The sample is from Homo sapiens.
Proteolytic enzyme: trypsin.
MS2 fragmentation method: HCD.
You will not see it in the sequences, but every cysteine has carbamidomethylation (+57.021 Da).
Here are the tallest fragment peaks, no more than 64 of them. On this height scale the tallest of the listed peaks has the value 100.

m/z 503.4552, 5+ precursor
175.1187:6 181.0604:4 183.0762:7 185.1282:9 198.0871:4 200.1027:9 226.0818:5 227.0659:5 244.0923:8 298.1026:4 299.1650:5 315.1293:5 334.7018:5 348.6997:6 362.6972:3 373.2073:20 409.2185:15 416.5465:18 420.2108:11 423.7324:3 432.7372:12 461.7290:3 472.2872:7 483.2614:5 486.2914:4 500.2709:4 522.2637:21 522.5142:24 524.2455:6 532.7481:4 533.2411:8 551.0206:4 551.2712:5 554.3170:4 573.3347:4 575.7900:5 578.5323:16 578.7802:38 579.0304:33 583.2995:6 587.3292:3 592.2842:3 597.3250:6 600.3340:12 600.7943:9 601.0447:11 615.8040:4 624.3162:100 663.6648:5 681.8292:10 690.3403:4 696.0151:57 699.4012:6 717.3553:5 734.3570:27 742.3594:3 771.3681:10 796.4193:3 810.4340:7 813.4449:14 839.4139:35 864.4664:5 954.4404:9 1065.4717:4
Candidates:
  LAQDPYRLGHDPYRLGHDAYR | 99%
Modifications: none
Mass error: +1.4 ppm
Residues whose order the peaks leave open: L1-A2, Y6-H10, Y13-H17, A19-Y20
Peak identities: y10 2+ = 624.3162, y17 3+ = 696.0151, y18 3+ = 734.3570, y10 3+ = 416.5465, y3 = 409.2185, y11 2+ = 681.8292, b2 = 185.1282, y4 = 524.2455, y1 = 175.1187, int. AQD = 315.1293, y9 2+ = 575.7900, y16 3+ = 663.6648, y10-NH3 2+ = 615.8040, int. PYRLG = 587.3292
Looks chimeric with: IKEEPVNVNIPEK, 3+, precursor 503.62. Ions: y3 = 373.2073, y4 = 486.2914, b4 = 500.2709, b5 = 597.3250, y5 = 600.3340, y6 = 699.4012, b7 = 810.4340, y7 = 813.4449